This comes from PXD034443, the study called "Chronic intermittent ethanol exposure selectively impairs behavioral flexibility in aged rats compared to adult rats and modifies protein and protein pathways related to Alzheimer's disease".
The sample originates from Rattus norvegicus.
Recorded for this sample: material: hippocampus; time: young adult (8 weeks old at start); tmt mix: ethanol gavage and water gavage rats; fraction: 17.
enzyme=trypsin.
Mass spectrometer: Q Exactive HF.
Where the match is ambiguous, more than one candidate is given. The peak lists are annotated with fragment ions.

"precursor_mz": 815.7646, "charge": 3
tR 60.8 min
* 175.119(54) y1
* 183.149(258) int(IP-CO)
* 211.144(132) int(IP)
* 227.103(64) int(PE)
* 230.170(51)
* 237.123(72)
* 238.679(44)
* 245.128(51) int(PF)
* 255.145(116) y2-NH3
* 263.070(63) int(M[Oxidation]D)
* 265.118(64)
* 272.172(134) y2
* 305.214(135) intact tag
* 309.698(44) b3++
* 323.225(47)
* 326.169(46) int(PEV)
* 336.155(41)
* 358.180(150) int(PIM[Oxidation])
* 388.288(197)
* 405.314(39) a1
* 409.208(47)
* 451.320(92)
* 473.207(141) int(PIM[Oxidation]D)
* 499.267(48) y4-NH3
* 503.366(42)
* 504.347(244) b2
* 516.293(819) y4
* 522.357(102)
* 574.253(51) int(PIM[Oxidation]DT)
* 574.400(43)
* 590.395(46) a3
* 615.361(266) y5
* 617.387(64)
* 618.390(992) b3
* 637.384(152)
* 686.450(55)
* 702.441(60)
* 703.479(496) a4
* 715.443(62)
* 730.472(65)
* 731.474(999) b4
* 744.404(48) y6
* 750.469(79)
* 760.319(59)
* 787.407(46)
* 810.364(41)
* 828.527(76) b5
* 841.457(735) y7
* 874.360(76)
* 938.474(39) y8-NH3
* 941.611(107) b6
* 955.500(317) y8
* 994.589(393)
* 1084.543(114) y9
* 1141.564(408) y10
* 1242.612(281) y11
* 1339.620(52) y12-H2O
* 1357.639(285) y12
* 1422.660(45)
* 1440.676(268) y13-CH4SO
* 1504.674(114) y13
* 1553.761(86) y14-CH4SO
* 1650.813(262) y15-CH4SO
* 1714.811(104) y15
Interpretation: K[TMTpro]ANIPIM[Oxidation]DTGENPEVPFPR
Estimated probability: 95%
Could also be: none close
Matched intensity: 81%; Protein match: V-type proton ATPase 116 kDa subunit a 1 (Atp6v0a1, P25286); Precursor neutral mass: 2444.272 Da; Residues the ladder does not order: K1-A2, P16-F17